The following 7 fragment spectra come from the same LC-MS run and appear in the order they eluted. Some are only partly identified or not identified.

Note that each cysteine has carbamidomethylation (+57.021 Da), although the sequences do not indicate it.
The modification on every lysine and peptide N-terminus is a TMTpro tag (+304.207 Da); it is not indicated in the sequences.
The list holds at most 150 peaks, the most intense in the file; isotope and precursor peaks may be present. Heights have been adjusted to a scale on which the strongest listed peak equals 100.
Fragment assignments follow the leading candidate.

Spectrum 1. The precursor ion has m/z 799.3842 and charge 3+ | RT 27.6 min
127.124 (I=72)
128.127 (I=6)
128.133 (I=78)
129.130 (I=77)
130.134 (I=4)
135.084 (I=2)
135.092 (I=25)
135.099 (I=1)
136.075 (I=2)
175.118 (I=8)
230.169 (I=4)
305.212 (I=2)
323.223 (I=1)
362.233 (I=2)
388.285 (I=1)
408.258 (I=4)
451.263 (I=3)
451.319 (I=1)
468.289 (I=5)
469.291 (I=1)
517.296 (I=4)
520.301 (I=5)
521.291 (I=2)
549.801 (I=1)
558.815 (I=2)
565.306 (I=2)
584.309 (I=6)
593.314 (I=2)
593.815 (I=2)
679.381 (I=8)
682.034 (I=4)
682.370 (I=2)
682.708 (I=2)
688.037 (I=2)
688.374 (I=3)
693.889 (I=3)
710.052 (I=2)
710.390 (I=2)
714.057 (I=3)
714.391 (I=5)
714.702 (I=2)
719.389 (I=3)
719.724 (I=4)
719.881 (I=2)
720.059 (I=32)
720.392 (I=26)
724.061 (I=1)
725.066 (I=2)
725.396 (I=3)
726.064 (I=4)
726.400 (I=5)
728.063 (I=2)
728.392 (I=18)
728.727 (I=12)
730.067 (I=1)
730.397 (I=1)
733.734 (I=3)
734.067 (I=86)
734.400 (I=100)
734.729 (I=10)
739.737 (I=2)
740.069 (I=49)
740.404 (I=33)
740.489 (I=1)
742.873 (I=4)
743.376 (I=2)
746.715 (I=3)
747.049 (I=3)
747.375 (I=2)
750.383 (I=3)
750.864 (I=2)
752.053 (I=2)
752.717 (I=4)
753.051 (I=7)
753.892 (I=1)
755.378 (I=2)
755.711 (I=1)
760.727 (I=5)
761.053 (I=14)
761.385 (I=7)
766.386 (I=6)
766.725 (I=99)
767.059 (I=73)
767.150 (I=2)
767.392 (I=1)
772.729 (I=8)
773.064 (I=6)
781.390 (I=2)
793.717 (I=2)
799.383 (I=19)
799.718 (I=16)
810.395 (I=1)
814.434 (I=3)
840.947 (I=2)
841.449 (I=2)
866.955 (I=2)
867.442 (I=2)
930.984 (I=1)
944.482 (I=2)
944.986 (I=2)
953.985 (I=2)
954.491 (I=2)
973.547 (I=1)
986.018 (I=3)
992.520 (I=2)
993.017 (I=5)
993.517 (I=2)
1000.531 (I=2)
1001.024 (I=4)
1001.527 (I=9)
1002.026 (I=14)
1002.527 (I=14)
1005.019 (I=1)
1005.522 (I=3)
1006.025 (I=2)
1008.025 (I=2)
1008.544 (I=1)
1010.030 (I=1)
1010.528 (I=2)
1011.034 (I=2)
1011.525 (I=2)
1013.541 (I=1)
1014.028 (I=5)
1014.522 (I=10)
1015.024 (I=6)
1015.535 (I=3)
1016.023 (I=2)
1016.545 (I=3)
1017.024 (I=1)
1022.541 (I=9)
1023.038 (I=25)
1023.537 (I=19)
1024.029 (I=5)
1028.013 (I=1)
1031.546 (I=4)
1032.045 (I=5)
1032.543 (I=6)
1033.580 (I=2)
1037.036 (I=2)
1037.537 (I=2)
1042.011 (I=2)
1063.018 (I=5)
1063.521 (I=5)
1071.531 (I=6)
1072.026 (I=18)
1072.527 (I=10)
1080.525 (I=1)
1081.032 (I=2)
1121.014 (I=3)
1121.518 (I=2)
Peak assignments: 175.118 y1, 468.289 y4, 679.381 y6, 1033.580 y9, 517.296 y9^2+, 742.873 y13^2+, 362.233 b1, 520.301 b3, 451.263 y4-17, 565.306 y5-17, 693.889 y13-98^2+, 814.434 b7-98, 521.291 b9-98^2+, 549.801 b10-98^2+, 810.395 b14-98^2+, 766.725 p-98^3+, 799.383 p^3+, 305.212 cleaved tag, 127.124 reporter ion, 128.127 reporter ion, 128.133 reporter ion, 129.130 reporter ion, 130.134 reporter ion, 469.291 y4 iso1, 743.376 y13^2+ iso1, 767.059 p-98^3+ iso1, 767.392 p-98^3+ iso2, 799.718 p^3+ iso1
Shortlist:
#1 GGTPAGS[+79.9663]ARGS[+79.9663]PTRPNPPVR (0.85)
Mass error: -7.3 ppm

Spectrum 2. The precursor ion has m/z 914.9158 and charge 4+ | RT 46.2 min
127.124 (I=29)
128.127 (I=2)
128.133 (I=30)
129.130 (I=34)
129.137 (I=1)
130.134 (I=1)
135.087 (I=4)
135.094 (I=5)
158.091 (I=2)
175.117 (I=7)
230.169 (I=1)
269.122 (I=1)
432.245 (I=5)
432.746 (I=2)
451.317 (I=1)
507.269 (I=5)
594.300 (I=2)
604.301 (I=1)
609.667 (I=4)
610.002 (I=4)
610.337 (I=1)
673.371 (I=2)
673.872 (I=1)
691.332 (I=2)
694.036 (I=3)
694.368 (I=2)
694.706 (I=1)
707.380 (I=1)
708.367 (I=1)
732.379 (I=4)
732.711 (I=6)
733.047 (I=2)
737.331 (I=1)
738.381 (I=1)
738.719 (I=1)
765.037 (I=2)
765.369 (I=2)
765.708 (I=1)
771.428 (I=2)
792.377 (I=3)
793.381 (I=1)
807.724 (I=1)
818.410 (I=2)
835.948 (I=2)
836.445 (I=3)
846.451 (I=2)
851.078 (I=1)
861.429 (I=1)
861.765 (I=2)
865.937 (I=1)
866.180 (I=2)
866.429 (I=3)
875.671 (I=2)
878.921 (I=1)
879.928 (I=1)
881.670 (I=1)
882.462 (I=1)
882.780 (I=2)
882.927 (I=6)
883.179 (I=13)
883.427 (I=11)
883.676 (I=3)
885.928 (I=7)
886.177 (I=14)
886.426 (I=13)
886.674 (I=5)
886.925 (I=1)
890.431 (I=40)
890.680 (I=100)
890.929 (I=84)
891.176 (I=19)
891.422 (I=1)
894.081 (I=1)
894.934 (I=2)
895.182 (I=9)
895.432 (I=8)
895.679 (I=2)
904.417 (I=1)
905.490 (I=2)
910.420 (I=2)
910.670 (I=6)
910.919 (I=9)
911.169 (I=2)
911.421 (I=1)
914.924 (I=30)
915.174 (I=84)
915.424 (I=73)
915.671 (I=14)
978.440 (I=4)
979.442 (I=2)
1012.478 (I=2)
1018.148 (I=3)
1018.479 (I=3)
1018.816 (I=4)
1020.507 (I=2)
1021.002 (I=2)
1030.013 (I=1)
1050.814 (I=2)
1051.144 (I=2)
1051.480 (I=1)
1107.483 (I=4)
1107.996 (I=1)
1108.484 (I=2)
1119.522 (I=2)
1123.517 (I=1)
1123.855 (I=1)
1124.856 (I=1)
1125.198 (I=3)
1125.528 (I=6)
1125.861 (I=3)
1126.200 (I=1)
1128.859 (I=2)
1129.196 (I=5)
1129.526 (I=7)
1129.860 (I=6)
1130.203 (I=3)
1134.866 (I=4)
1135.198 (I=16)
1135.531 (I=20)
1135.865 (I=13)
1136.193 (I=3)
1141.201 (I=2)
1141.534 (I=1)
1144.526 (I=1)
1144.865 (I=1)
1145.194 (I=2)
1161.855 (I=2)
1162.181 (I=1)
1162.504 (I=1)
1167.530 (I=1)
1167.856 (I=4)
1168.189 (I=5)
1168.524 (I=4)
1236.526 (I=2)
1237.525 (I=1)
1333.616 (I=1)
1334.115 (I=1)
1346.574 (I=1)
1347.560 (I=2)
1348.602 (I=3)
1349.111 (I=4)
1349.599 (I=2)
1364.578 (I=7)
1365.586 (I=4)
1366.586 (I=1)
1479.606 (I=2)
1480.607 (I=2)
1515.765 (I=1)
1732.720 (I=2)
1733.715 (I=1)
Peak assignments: 175.117 y1, 604.301 y5, 691.332 y6, 792.377 y7, 978.440 y9, 1107.483 y10, 1236.526 y11, 1364.578 y12, 1479.606 y13, 1050.814 y28^3+, 507.269 b2, 594.300 b3, 707.380 b4, 432.245 b5^2+, 673.371 b10^2+, 771.428 b12^2+, 835.948 b13^2+, 609.667 b14^3+, 765.037 b18^3+, 807.724 b19^3+, 158.091 y1-17, 1346.574 y12-18, 1347.560 y12-17, 1732.720 y16-98, 1348.602 y25-98^2+, 846.451 b5-17, 905.490 b14-17^2+, 890.431 p-98^4+, 910.420 p-18^4+, 910.670 p-17^4+, 914.924 p^4+, 127.124 reporter ion, 128.127 reporter ion, 128.133 reporter ion, 129.130 reporter ion, 129.137 reporter ion, 130.134 reporter ion, 432.746 b5^2+ iso1, 610.002 b14^3+ iso1, 610.337 b14^3+ iso2, 673.872 b10^2+ iso1, 765.369 b18^3+ iso1, 765.708 b18^3+ iso2, 793.381 y7 iso1, 836.445 b13^2+ iso1, 890.680 p-98^4+ iso1, 890.929 p-98^4+ iso2, 891.176 p-98^4+ iso3, 910.919 p-17^4+ iso1, 911.169 p-17^4+ iso2, 911.421 p-17^4+ iso3, 915.174 p^4+ iso1, 915.424 p^4+ iso2, 915.671 p^4+ iso3, 979.442 y9 iso1, 1051.144 y28^3+ iso1, 1051.480 y28^3+ iso2, 1108.484 y10 iso1, 1237.525 y11 iso1, 1349.111 y25-98^2+ iso1, 1365.586 y12 iso1, 1366.586 y12 iso2, 1480.607 y13 iso1, 1733.715 y16-98 iso1
Shortlist:
#1 SDSIRPALNSPVERPS[+79.9663]SDQEEGETSAQTER (0.60)
#2 SDSIRPALNSPVERPSS[+79.9663]DQEEGETSAQTER (0.40)
The fragments leave the site open.

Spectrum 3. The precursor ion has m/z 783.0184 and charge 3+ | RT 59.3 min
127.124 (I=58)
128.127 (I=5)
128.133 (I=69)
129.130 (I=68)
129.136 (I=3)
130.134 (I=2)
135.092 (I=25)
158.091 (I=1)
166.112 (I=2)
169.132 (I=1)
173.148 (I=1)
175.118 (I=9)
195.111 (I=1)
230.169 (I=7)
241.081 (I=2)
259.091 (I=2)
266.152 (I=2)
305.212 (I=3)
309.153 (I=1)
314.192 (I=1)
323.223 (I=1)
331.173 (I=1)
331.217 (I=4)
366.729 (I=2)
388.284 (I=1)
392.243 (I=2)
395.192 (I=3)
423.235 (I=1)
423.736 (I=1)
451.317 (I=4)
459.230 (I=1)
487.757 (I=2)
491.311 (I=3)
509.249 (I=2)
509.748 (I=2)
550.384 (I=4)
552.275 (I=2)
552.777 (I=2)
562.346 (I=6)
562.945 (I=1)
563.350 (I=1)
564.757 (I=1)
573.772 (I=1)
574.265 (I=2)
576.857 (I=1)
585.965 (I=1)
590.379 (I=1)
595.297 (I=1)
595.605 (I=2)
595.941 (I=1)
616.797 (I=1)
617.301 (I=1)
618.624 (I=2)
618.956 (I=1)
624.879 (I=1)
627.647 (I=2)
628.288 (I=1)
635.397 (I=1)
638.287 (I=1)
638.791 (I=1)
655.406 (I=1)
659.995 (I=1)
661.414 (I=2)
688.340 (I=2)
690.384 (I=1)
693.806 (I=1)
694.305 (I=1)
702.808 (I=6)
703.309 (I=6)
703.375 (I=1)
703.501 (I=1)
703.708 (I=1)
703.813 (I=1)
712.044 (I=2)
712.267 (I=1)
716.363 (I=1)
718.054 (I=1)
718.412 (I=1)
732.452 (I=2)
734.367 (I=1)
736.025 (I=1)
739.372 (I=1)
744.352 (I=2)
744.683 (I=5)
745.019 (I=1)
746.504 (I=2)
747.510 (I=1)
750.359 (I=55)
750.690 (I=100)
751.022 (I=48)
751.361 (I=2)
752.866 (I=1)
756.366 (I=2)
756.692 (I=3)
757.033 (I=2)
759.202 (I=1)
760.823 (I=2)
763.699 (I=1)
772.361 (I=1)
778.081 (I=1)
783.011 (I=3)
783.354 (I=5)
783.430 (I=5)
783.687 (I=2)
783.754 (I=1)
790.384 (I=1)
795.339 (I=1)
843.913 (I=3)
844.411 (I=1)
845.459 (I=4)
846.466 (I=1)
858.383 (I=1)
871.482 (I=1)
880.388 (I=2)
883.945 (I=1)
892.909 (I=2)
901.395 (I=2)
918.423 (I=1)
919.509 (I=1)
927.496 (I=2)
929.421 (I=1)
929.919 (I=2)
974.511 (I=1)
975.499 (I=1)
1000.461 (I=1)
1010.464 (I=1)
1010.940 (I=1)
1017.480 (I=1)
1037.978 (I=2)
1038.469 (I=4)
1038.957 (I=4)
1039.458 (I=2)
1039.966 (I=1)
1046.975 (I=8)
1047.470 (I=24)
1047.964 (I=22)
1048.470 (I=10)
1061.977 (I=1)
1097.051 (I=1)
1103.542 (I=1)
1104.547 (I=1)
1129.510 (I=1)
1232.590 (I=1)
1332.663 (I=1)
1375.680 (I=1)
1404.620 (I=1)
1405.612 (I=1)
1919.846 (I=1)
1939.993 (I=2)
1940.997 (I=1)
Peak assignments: 175.118 y1, 331.217 y2, 166.112 y2^2+, 266.152 y4^2+, 395.192 y6^2+, 918.423 y7, 1017.480 y8, 509.249 y8^2+, 573.772 y9^2+, 638.287 y10^2+, 1404.620 y11, 702.808 y11^2+, 392.243 b1, 491.311 b2, 562.346 b3, 661.414 b4, 158.091 y1-17, 314.192 y2-17, 901.395 y7-17, 1000.461 y8-17, 1129.510 y9-17, 564.757 y9-18^2+, 693.806 y11-18^2+, 929.421 y16-98^2+, 845.459 b6-98, 974.511 b7-98, 1103.542 b8-98, 1232.590 b9-98, 1037.978 b16-98^2+, 750.359 p-98^3+, 305.212 cleaved tag, 127.124 reporter ion, 128.127 reporter ion, 128.133 reporter ion, 129.130 reporter ion, 129.136 reporter ion, 130.134 reporter ion, 509.748 y8^2+ iso1, 563.350 b3 iso1, 638.791 y10^2+ iso1, 694.305 y11-18^2+ iso1, 703.309 y11^2+ iso1, 750.690 p-98^3+ iso1, 751.022 p-98^3+ iso2, 751.361 p-98^3+ iso3, 846.466 b6-98 iso1, 929.919 y16-98^2+ iso1, 1104.547 b8-98 iso1, 1405.612 y11 iso1
Shortlist:
#1 SVAVS[+79.9663]DEEEVEEEAERR (0.99)
Mass error: -9.2 ppm

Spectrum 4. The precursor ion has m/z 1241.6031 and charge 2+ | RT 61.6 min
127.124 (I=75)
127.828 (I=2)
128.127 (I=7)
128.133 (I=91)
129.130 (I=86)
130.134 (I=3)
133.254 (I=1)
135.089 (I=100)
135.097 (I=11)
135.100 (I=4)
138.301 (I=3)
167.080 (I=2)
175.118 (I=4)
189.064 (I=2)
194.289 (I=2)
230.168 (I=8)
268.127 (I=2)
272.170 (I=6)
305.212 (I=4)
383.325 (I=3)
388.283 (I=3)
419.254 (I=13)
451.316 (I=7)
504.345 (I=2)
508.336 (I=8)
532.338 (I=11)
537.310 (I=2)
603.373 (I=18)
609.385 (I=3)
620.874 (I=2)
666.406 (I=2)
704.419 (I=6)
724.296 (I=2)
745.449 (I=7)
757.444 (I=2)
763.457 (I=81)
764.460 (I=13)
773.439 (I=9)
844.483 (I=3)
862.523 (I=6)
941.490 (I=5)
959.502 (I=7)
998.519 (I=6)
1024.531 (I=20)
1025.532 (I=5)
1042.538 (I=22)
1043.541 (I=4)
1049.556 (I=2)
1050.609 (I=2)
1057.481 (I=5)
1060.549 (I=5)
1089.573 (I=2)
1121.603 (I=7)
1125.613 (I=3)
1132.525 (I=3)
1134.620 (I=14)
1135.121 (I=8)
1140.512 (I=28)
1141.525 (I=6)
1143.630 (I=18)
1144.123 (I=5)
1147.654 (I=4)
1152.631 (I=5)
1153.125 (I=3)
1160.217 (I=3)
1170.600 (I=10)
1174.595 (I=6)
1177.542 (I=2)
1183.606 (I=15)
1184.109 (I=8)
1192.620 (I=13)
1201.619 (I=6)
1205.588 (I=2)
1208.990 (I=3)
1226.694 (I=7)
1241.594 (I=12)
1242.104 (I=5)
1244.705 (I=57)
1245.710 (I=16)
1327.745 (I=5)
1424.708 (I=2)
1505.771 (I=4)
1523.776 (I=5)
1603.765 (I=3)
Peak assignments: 451.316 y1, 508.336 y2, 609.385 y3, 666.406 y4, 763.457 y5, 862.523 y6, 1050.609 y8, 1147.654 y9, 1244.705 y10, 419.254 b1, 532.338 b2, 603.373 b3, 704.419 b4, 1057.481 b7, 745.449 y5-18, 1226.694 y10-18, 1327.745 y11-98, 773.439 b5-98, 844.483 b6-98, 959.502 b7-98, 1140.512 b8-98, 504.345 a2, 1192.620 p-98^2+, 1241.594 p^2+, 305.212 cleaved tag, 127.124 reporter ion, 128.127 reporter ion, 128.133 reporter ion, 129.130 reporter ion, 130.134 reporter ion, 764.460 y5 iso1, 1141.525 b8-98 iso1, 1242.104 p^2+ iso1, 1245.710 y10 iso1
Shortlist:
#1 NLATS[+79.9663]ADT[+79.9663]PPSTVPGTGK (0.98)
Mass error: -5.4 ppm

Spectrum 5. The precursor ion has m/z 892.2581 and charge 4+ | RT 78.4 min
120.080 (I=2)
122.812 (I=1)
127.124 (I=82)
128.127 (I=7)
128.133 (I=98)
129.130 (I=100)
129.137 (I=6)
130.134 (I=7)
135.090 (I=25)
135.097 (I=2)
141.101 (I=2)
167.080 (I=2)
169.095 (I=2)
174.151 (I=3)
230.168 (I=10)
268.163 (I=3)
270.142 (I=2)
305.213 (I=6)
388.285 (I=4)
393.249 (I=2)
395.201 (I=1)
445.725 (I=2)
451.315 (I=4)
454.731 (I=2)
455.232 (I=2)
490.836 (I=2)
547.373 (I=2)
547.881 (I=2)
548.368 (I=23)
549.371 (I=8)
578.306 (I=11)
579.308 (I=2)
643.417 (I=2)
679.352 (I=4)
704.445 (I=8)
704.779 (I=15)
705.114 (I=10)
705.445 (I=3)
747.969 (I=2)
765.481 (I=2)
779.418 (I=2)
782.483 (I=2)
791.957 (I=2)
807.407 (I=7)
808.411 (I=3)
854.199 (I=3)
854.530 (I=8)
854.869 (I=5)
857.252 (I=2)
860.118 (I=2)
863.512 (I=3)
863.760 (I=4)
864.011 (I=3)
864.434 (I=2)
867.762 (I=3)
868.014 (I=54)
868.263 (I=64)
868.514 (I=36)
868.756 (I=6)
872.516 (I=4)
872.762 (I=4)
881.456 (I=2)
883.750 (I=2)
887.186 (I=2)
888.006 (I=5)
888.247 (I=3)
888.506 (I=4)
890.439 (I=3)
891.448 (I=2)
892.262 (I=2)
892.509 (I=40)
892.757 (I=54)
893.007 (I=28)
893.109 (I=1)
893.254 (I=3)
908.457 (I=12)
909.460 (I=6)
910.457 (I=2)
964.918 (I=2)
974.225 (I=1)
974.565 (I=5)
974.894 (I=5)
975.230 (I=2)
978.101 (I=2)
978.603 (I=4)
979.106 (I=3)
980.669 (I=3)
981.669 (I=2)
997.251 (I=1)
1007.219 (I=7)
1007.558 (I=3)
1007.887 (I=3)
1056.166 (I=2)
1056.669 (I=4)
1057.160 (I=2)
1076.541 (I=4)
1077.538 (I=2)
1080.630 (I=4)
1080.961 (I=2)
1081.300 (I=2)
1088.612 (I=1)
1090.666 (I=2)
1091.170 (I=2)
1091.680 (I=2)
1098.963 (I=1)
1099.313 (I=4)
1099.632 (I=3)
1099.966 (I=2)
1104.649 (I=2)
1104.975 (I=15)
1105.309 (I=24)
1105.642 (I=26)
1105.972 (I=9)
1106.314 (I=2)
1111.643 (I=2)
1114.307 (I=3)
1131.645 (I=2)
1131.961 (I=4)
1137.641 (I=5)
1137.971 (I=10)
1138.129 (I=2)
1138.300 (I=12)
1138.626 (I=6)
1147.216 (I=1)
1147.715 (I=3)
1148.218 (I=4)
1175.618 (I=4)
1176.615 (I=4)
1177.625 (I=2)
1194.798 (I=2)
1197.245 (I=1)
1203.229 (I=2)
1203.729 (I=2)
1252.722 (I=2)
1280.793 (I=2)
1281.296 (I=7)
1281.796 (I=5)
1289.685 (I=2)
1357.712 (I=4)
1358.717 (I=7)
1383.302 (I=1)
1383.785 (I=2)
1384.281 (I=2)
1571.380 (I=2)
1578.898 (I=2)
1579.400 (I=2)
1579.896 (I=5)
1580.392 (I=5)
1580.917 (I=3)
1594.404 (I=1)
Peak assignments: 451.315 y1, 548.368 y2, 980.669 y3, 490.836 y3^2+, 547.373 y4^2+, 1194.798 y5, 747.969 y8^2+, 1056.166 y11^2+, 704.445 y11^3+, 578.306 b3, 679.352 b4, 807.407 b5, 908.457 b6, 1076.541 b8, 1175.618 b9, 1090.666 y12-98^2+, 1147.216 y13-98^2+, 1280.793 y16-98^2+, 1594.404 y21-17^2+, 890.439 b6-18, 1357.712 b11-98, 1137.641 b17-98^2+, 779.418 a5, 867.762 p-98^4+, 888.006 p-17^4+, 892.262 p^4+, 268.163 internal-PAV, 270.142 internal-TPA, 305.213 cleaved tag, 127.124 reporter ion, 128.127 reporter ion, 128.133 reporter ion, 129.130 reporter ion, 129.137 reporter ion, 130.134 reporter ion, 549.371 y2 iso1, 579.308 b3 iso1, 704.779 y11^3+ iso1, 705.114 y11^3+ iso2, 705.445 y11^3+ iso3, 808.411 b5 iso1, 891.448 b6-18 iso1, 909.460 b6 iso1, 910.457 b6 iso2, 981.669 y3 iso1, 1056.669 y11^2+ iso1, 1077.538 b8 iso1, 1091.170 y12-98^2+ iso1, 1091.680 y12-98^2+ iso2, 1147.715 y13-98^2+ iso1, 1148.218 y13-98^2+ iso2, 1176.615 b9 iso1, 1177.625 b9 iso2, 1358.717 b11-98 iso1
Shortlist:
#1 GTDTQTPAVLS[+79.9663]PSKTQATLKPK (0.95)
Mass error: -6.8 ppm

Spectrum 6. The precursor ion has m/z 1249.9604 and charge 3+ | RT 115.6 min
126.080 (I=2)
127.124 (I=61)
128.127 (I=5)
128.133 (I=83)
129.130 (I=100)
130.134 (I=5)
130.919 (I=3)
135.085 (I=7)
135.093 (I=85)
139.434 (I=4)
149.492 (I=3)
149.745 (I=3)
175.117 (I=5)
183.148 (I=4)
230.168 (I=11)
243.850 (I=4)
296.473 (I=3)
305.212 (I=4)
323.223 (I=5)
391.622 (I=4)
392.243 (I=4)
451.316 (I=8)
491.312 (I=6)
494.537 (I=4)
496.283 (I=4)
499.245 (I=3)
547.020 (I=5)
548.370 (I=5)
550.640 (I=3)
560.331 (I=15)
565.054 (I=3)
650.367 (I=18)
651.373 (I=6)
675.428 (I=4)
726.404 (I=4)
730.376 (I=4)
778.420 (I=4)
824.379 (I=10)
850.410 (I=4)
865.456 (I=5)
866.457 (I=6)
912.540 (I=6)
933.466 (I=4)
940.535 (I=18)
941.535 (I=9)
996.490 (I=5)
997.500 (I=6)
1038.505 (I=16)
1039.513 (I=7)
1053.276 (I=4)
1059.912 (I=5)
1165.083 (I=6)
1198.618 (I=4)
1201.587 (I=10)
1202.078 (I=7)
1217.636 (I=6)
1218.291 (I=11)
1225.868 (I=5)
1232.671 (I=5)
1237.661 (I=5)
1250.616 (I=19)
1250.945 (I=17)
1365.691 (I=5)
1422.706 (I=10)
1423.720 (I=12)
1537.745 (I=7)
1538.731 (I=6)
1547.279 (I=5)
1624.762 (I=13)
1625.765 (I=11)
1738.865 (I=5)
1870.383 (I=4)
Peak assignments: 175.117 y1, 650.367 y5, 778.420 y6, 865.456 y7, 996.490 y8, 1365.691 y11, 392.243 b1, 491.312 b2, 1038.505 b7, 1422.706 b11, 560.331 b3-98, 824.379 b5-18, 940.535 b7-98, 499.245 internal-PLSSN, 305.212 cleaved tag, 127.124 reporter ion, 128.127 reporter ion, 128.133 reporter ion, 129.130 reporter ion, 130.134 reporter ion, 651.373 y5 iso1, 941.535 b7-98 iso1, 997.500 y8 iso1, 1039.513 b7 iso1, 1423.720 b11 iso1
Shortlist:
#1 SVS[+79.9663]PSPVPLSSNYIAQISNGQQLMSQPQLHR (0.90)
Mass error: -4.9 ppm

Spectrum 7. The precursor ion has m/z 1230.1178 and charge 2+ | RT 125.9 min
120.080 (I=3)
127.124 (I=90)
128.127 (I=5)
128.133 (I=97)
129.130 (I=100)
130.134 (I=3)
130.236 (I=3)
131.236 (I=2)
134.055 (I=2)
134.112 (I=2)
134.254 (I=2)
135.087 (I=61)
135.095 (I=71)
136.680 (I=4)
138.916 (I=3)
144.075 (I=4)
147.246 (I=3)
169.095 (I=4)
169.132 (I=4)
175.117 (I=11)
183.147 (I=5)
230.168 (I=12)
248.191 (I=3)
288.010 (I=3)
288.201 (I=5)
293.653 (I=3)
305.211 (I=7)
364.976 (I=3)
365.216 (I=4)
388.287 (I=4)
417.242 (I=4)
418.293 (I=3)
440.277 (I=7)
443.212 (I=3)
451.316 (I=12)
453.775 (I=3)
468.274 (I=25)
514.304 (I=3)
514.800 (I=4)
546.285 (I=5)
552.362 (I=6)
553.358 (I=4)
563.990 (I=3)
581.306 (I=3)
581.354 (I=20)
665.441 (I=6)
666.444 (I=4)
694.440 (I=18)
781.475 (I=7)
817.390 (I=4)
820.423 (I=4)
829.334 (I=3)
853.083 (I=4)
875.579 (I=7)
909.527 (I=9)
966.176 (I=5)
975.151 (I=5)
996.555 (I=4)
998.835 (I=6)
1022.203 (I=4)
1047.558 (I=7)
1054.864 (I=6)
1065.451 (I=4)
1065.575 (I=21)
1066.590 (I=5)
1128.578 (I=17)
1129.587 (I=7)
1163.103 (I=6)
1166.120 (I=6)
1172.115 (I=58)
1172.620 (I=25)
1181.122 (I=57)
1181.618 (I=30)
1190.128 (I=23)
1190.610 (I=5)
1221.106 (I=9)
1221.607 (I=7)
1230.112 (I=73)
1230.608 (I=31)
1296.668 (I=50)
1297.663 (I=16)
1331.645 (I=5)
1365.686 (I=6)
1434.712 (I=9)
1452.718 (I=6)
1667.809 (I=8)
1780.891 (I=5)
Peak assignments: 175.117 y1, 288.201 y2, 417.242 y3, 546.285 y4, 817.390 y7, 1128.578 y10, 1296.668 y12, 468.274 b1, 581.354 b2, 694.440 b3, 781.475 b4, 909.527 b5, 996.555 b6, 1331.645 b9, 1365.686 y13-98, 1452.718 y14-98, 1667.809 y16-98, 1780.891 y17-98, 1065.575 b7-98, 440.277 a1, 553.358 a2, 1181.122 p-98^2+, 1221.106 p-18^2+, 1230.112 p^2+, 169.095 internal-PA, 305.211 cleaved tag, 127.124 reporter ion, 128.127 reporter ion, 128.133 reporter ion, 129.130 reporter ion, 130.134 reporter ion, 1129.587 y10 iso1, 1181.618 p-98^2+ iso1, 1221.607 p-18^2+ iso1, 1230.608 p^2+ iso1, 1297.663 y12 iso1
Shortlist:
#1 YLLSQSS[+79.9663]PAPLTAAEEELR (0.99)
Mass error: -4.3 ppm

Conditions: Organisms in this study: Homo sapiens and Bos taurus. Sample details: strain: Expi293; material: cell line tryptic peptides; treatment: pooled quench conditions; extract: phosphopeptide enriched (Zr IMAC); pooled channels: Tris, hydroxylamine, methylamine quench. Protease used: trypsin. Which instrument and fragmentation? Orbitrap Ascend and HCD.